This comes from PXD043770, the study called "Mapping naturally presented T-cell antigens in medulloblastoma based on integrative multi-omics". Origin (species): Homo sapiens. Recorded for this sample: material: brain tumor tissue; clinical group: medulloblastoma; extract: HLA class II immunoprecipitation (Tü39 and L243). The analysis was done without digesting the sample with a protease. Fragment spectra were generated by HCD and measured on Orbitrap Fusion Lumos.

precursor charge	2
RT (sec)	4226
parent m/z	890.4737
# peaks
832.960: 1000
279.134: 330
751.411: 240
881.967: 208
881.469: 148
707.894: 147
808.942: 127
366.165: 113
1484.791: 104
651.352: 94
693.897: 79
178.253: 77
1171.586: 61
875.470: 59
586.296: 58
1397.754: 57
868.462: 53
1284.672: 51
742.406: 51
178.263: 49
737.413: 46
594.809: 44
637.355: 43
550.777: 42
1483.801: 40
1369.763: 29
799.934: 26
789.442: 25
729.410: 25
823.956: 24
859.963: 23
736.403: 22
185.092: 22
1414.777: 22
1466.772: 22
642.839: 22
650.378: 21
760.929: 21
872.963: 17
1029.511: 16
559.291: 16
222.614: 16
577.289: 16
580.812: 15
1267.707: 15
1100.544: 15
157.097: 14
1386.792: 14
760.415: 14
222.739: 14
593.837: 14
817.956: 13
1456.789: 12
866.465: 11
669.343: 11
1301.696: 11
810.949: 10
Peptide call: DSGPRRYTIAALLSPY (0.99)
Molecular formula: C80H126N22O24 | Calculated monoisotopic mass: 1778.9315 Da | Mass error: +0.7 ppm | Measured neutral mass: 1778.933 Da | Stretches of unproven order: P4-R5, Y7-A10
Peak assignments: 279.134 [y2], 366.165 [y3], 1267.707 [y11], 760.929 [y13(2+)], 789.442 [y14(2+)], 832.960 [y15(2+)], 669.343 [b6], 559.291 [b10(2+)], 594.809 [b11(2+)], 1301.696 [b12], 651.352 [b12(2+)], 1414.777 [b13], 707.894 [b13(2+)], 751.411 [b14(2+)], 799.934 [b15(2+)], 823.956 [y15-H2O(2+)], 1029.511 [b9-NH3], 1100.544 [b10-NH3], 550.777 [b10-NH3(2+)], 1171.586 [b11-NH3], 586.296 [b11-NH3(2+)], 1284.672 [b12-NH3], 642.839 [b12-NH3(2+)], 1397.754 [b13-NH3], 1483.801 [b14-H2O], 1484.791 [b14-NH3], 742.406 [b14-H2O(2+)], 1386.792 [a13], 881.469 [p-H2O(2+)], 881.967 [p-NH3(2+)], 157.097 [internal-SP-CO], 185.092 [internal-SP]